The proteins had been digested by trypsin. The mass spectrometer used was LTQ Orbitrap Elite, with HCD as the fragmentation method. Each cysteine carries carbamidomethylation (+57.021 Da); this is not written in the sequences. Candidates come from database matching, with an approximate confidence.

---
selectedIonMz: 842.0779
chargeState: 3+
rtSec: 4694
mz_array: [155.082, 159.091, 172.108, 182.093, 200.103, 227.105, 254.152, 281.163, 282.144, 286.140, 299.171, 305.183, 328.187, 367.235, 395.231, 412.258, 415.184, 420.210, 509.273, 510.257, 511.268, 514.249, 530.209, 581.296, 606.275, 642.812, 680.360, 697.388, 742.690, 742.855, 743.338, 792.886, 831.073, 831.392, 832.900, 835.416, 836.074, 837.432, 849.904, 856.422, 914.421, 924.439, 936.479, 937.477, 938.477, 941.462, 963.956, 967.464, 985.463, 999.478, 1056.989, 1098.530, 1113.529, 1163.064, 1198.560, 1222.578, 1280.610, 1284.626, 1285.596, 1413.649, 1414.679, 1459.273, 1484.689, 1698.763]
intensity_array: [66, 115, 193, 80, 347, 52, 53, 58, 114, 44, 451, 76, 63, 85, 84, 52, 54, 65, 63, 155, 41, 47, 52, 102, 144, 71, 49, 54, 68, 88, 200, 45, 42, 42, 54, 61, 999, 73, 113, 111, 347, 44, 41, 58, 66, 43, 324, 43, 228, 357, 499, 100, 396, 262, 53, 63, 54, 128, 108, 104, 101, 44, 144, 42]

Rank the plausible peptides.
- QAVLDAVEDVAEWLEIHGEDASK 99%

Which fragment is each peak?
precursor-H2O+++ at 836.074; y_19++ at 1056.989; b_3 at 299.171; y_20++ at 1113.529; y_18++ at 999.478; y_16++ at 914.421; b_2 at 200.103; y_17++ at 963.956; y_21++ at 1163.064; y_9 at 985.463; y_7 at 743.338; a_2 at 172.108; b_5-NH3 at 510.257; y_13 at 1484.689; y_6 at 606.275; y_11 at 1284.626; Imm-W at 159.091; b_3-NH3 at 282.144; y_15++ at 849.904; y_8 at 856.422; y_12 at 1413.649; b_6-NH3 at 581.296; y_10 at 1098.530; y_13++ at 742.855; b_4-NH3 at 395.231; b_2-H2O at 182.093; y_3 at 305.183; y_11++ at 642.812; y_20+++ at 742.690; y_4 at 420.210; internal-VLD at 328.187; b_5-H2O at 509.273; b_12-H2O at 1222.578; b_3-H2O at 281.163; internal-DAVE at 415.184; b_7 at 697.388; b_4 at 412.258; b_7-NH3 at 680.360; internal-DAV at 286.140; b_9-NH3 at 924.439; y_9-H2O at 967.464; b_9 at 941.462